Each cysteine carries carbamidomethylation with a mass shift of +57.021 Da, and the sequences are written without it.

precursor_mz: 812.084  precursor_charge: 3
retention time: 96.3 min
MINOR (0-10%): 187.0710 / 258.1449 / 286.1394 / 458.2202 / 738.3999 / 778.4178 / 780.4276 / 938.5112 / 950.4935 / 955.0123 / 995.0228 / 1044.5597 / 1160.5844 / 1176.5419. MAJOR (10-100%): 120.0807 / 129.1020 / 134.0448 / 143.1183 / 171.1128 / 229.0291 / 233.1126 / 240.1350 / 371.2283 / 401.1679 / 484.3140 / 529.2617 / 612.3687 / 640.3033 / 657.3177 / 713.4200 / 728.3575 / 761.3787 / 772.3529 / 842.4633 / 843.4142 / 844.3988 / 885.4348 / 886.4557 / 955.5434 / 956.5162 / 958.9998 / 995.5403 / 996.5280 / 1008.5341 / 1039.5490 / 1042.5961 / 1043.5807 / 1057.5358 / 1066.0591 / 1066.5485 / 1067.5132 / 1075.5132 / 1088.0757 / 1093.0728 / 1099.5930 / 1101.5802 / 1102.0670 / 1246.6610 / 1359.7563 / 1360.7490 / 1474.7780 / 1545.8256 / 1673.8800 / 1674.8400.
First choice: KELLQTELSGFLDAQKDVDAVD [almost certain]
Theoretical neutral mass: 2433.2275 Da | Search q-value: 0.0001 | Neutral mass: 2433.230 Da
What each peak is:
1066.0591 → b19++
120.0807 → immonium F
233.1126 → y2
955.5434 → b8
958.9998 → b17++
1099.5930 → b10
1246.6610 → b11
842.4633 → b7
1101.5802 → b20++
1008.5341 → b18++
240.1350 → b2-H2O
484.3140 → b4
1474.7780 → b13
1673.8800 → b15
1042.5961 → b9
1360.7490 → b12 13C
134.0448 → y1
1359.7563 → b12
1545.8256 → b14
1093.0728 → b20-NH3++
761.3787 → y7
612.3687 → b5
713.4200 → b6
401.1679 → y4-H2O
1057.5358 → b19-NH3++
171.1128 → AV internal
143.1183 → AV-CO internal
371.2283 → b3
938.5112 → b8-NH3
286.1394 → y3-H2O
950.4935 → b17-NH3++
258.1449 → b2
187.0710 → DA internal

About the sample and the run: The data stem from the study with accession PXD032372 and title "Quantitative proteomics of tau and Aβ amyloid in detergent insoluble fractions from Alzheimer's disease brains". The sample analysed here came from Homo sapiens. Experimental condition: material: frontal cortex; clinical group: Alzheimer's disease. Digestion protease: Lys-N. For these measurements the instrument was Orbitrap Eclipse and fragmentation was done by HCD.